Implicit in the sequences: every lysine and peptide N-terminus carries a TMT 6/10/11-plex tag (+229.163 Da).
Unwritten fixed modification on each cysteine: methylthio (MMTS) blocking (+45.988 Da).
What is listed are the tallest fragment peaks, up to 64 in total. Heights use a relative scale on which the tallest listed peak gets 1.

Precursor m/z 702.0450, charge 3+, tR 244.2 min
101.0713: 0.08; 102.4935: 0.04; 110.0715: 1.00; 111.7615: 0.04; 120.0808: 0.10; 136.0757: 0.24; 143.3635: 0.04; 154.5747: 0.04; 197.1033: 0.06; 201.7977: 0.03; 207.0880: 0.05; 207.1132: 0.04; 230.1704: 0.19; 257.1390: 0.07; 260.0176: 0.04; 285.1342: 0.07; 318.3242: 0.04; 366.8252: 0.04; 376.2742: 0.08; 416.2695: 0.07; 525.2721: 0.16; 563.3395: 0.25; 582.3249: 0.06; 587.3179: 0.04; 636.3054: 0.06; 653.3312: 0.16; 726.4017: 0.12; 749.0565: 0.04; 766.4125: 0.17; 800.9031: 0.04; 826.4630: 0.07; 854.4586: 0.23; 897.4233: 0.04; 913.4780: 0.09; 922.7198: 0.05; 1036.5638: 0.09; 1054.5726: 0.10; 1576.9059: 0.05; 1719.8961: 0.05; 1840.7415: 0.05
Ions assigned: {"376.2742": "y1 +K", "525.2721": "y2 +C", "653.3312": "y3 +Q", "766.4125": "y4 +L", "913.4780": "y5 +F", "416.2695": "b2 +VS", "563.3395": "b3 +F", "726.4017": "b4 +Y", "854.4586": "b5 +Q", "1054.5726": "b7 +LS", "636.3054": "y3-NH3", "1036.5638": "b7-H2O", "587.3179": "b8-H2O++", "826.4630": "a5", "257.1390": "int HF-CO", "285.1342": "int HF", "101.0713": "Imm-Q", "110.0715": "Imm-H", "120.0808": "Imm-F", "136.0757": "Imm-Y", "230.1704": "intact tag"}
Top candidate: VSFYQLSHFLQCK
How sure: 0.99
Competing matches: none in contention
Modified residues: only the fixed ones
Molecular formula: C92[13C]8H152N20[15N]2O23S2
Calculated mass: 2103.1051 Da
Intensity explained: 80%
Neutral mass: 2103.113 Da
Stretches of unproven order: V1-S2, L6-S7

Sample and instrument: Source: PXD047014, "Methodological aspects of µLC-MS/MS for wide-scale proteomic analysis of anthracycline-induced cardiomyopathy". Sample organism: Oryctolagus cuniculus. Sample details: strain: New Zealand White; material: left ventricular myocardium; tmt channels: daunorubicin-treated and saline control, 3 animals each. Enzymatic digestion was performed using trypsin. Data were collected with HCD fragmentation on Q Exactive.